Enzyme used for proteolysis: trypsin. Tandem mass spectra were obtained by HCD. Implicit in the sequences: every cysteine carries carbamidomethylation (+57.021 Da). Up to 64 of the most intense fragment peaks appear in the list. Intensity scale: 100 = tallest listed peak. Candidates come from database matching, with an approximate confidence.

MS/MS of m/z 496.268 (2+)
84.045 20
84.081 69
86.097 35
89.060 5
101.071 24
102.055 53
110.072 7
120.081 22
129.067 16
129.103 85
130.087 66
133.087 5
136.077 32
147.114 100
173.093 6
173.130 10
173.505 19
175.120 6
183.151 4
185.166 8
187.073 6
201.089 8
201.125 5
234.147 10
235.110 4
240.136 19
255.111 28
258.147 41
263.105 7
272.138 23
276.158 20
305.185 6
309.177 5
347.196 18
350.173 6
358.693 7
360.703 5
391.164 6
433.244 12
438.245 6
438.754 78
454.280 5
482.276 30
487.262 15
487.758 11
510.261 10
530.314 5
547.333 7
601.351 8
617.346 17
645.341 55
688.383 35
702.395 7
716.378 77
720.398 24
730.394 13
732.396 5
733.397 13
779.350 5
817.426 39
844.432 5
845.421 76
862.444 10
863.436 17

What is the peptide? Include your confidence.
DRPLYAEK (0.99)

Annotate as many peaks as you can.
147.114 is y1, 276.158 is y2, 347.196 is y3, 510.261 is y4, 720.398 is y6, 360.703 is y6 2+, 438.754 is y7 2+, 272.138 is b2, 482.276 is b4, 645.341 is b5, 716.378 is b6, 358.693 is b6 2+, 845.421 is b7, 129.103 is y1-H2O, 130.087 is y1-NH3, 258.147 is y2-H2O, 255.111 is b2-NH3, 454.280 is a4, 617.346 is a5, 688.383 is a6, 817.426 is a7, 487.262 is precursor-H2O 2+, 487.758 is precursor-NH3 2+, 173.093 is internal-AE-CO, 201.089 is internal-AE, 235.110 is internal-YA, 530.314 is internal-RPLY, 84.045 is imm. E-H2O, 84.081 is imm. K-NH3, 86.097 is imm. L/I, 102.055 is imm. E, 136.077 is imm. Y